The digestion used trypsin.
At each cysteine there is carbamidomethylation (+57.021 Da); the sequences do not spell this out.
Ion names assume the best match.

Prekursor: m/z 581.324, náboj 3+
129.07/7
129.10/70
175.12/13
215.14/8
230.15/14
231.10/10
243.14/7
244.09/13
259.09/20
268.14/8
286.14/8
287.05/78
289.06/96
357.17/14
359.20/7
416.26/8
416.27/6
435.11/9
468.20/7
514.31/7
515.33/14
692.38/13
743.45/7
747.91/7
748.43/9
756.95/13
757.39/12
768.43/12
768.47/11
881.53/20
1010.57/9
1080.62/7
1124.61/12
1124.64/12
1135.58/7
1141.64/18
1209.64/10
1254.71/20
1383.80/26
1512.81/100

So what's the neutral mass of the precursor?
Neutral mass: 1740.950 Da; formula: (m/z − 1.00728) × 3.

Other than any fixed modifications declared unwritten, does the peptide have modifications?
None to report.

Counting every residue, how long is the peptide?
Residues: 14.

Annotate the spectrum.
* 175.12 = y1
* 416.26 = y3
* 515.33 = y4
* 514.31 = y8²⁺
* 1141.64 = y9
* 1254.71 = y10
* 1383.80 = y11
* 692.38 = y11²⁺
* 1512.81 = y12
* 230.15 = b2
* 768.43 = y6-NH3
* 881.53 = y7-NH3
* 1010.57 = y8-NH3
* 1124.61 = y9-NH3
* 747.91 = y12-H2O²⁺
* 1209.64 = b10-H2O
* 231.10 = internal-EE-CO
* 244.09 = internal-NE
* 259.09 = internal-EE
* 357.17 = internal-EIN

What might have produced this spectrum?
1) TKEEINELNRVIQR 99%

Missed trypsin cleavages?
Missed cleavage count: 2; located after K2 and R10.

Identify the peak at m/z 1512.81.
m/z 1512.81 is y12: the last 12 residues (EEINELNRVIQR), charge 1+.

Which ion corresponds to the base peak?
m/z 1512.81 is due to y12, that is, the last 12 residues (EEINELNRVIQR), charge 1+.

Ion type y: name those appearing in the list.
y1, y3, y4, y8, y9, y10, y11 and y12.